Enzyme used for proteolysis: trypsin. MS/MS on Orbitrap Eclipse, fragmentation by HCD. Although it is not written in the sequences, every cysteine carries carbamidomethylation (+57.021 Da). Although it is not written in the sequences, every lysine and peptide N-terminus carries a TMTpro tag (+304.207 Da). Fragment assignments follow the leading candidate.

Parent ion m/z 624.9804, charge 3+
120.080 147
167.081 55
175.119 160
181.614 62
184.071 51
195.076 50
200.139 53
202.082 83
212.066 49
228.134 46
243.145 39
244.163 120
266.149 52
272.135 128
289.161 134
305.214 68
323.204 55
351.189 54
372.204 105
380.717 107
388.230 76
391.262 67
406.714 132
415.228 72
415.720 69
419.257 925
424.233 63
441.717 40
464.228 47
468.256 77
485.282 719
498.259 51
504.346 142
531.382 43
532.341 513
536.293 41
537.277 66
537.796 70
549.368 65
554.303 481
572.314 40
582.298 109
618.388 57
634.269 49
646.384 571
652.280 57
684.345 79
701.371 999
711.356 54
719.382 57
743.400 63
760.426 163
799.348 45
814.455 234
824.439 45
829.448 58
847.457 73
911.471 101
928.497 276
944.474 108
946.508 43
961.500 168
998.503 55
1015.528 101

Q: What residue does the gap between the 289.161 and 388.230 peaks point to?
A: Peak-to-peak difference 99.069; matches valine (V), residue mass 99.068.

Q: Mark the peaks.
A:
175.119 → y1
289.161 → y2
388.230 → y3
485.282 → y4
243.145 → y4++
652.280 → y5
799.348 → y6
419.257 → b1
532.341 → b2
646.384 → b3
760.426 → b4
847.457 → b5
961.500 → b6
272.135 → y2-NH3
468.256 → y4-NH3
554.303 → y5-H3PO4
634.269 → y5-H2O
701.371 → y6-H3PO4
351.189 → y6-H3PO4++
814.455 → y7-H3PO4
928.497 → y8-H3PO4
1015.528 → y9-H3PO4
743.400 → b4-NH3
829.448 → b5-H2O
944.474 → b6-NH3
391.262 → a1
504.346 → a2
618.388 → a3
184.071 → int NS-H2O
200.139 → int LN-CO
202.082 → int NS
228.134 → int LN
120.080 → F immonium
305.214 → tag ion

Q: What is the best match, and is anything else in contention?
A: NLNNSNLFS[Phospho]PVNR (0.99)

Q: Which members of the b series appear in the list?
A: b1, b2, b3, b4, b5 and b6.

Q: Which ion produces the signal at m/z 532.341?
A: The peak at m/z 532.341 is assigned to b2, which represents the first 2 residues (NL), charge 1+.

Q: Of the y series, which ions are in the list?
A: y1, y2, y3, y4, y5 and y6.

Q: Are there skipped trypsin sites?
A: Zero.